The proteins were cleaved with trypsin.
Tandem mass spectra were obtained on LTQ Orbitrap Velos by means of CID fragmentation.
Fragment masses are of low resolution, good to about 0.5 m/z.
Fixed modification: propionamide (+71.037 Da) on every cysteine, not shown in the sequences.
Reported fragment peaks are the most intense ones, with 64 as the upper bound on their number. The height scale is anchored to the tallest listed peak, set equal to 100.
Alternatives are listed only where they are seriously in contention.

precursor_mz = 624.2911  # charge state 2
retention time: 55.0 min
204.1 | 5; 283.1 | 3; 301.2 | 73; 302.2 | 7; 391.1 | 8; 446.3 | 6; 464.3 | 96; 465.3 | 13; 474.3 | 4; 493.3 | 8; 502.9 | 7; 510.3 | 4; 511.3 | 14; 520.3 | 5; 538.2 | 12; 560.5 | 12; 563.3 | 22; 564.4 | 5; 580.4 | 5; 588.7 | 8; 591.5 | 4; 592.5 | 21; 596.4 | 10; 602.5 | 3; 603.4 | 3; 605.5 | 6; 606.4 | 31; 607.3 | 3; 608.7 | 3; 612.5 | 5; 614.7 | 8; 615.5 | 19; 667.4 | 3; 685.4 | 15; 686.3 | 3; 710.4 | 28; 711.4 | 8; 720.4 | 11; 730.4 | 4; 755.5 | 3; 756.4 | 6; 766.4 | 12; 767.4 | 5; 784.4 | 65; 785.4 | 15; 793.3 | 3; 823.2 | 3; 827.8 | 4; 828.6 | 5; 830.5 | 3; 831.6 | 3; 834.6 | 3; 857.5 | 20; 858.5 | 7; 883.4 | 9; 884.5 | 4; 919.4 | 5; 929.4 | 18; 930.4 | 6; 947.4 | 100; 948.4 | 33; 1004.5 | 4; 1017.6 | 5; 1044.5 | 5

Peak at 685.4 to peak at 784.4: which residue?
Gap 99.0: valine (V), residue mass 99.1.

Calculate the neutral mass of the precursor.
A neutral mass of 1246.568 Da follows from (m/z − 1.00728) × 2.

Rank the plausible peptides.
AGDM[Oxidation]FFVYPGK (prob. 0.99)

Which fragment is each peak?
mz,ion
204.1,y(2)
301.2,y(3)
391.1,b(4)
446.3,y(4)-H2O
464.3,y(4)
465.3,y(4) iso1
502.9,y(8)^2
510.3,a(5)
520.3,b(5)-H2O
538.2,b(5)
560.5,y(9)^2
563.3,y(5)
564.4,y(5) iso1
615.5,p-H2O^2
685.4,b(6)
686.3,b(6) iso1
710.4,y(6)
711.4,y(6) iso1
756.4,a(7)
766.4,b(7)-H2O
767.4,b(7)-H2O iso1
784.4,b(7)
785.4,b(7) iso1
857.5,y(7)
858.5,y(7) iso1
919.4,a(8)
929.4,b(8)-H2O
930.4,b(8)-H2O iso1
947.4,b(8)
948.4,b(8) iso1
1004.5,y(8)
1044.5,b(9)